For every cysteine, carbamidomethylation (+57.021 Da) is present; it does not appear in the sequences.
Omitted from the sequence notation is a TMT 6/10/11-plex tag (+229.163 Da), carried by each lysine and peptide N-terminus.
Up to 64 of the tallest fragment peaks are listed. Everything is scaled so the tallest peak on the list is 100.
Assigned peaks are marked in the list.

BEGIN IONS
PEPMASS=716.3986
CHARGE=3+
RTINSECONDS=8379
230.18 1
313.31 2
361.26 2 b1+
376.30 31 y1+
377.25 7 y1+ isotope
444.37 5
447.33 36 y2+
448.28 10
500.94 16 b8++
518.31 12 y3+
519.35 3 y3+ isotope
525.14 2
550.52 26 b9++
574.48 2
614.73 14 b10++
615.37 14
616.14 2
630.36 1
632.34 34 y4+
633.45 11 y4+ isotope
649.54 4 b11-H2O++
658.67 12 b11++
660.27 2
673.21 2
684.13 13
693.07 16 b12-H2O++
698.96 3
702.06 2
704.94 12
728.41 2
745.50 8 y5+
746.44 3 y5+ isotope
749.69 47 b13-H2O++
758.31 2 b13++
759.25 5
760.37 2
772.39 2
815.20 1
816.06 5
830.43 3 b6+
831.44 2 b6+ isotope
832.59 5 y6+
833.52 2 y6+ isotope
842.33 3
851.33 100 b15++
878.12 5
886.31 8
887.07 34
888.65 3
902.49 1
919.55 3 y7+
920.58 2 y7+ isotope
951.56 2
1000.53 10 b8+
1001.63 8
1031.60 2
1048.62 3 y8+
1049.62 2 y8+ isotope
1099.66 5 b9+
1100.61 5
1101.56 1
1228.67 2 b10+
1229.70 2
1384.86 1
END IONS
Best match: MSPDVAGLVESSINAAK (very high, 99%)
Calculated mass: 2146.1710 Da | Matched intensity: 72% | Backbone bonds with an ion: 11 of 16 | Neutral mass: 2146.174 Da | Order not shown by the fragments: S2-A6, G7-L8

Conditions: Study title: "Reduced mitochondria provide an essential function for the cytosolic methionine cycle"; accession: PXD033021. The sample was prepared from Paratrimastix pyriformis. Recorded for this sample: material: cells; tmt channels: differential centrifugation subcellular fractions (LOPIT). The sample was digested using trypsin. Note that the data were acquired on Orbitrap Fusion with CID fragmentation. MS2 resolution: low (0.5 m/z tolerance).